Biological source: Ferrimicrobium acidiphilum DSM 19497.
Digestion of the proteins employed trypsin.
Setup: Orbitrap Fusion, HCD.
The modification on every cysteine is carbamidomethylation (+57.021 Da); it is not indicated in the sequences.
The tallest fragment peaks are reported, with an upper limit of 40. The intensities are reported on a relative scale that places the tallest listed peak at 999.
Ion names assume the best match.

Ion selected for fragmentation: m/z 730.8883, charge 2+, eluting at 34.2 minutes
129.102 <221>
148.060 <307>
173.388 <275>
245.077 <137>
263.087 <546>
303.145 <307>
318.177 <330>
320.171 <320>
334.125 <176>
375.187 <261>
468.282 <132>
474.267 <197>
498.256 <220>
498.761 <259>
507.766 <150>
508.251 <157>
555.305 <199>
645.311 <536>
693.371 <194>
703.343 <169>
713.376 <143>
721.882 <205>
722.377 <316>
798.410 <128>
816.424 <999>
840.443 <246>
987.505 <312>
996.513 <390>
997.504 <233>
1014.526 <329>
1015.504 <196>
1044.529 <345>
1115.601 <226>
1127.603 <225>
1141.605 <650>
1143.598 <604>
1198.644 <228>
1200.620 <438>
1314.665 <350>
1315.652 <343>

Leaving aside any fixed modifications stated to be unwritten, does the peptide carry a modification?
The answer is no.

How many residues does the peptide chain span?
Number of residues: 12.

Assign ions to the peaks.
1141.605 is y10, 1143.598 is b9, 1200.620 is b10, 1314.665 is b11, 1044.529 is b8, 318.177 is y3, 320.171 is b2, 722.377 is p-NH3^2, 987.505 is b7, 303.145 is b2-NH3, 840.443 is b6, 1115.601 is a9, 129.102 is y1-H2O, 721.882 is p-H2O^2, 474.267 is y5, 693.371 is b5

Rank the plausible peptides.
{"YRPLYFFGVGNK": "99%"}

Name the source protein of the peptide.
Periplasmic oligopeptide-binding protein (oppA, A0A0D8FXN5), residues 94 to 105.

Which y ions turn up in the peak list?
y3, y5 and y10.

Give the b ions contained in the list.
b2, b5, b6, b7, b8, b9, b10 and b11.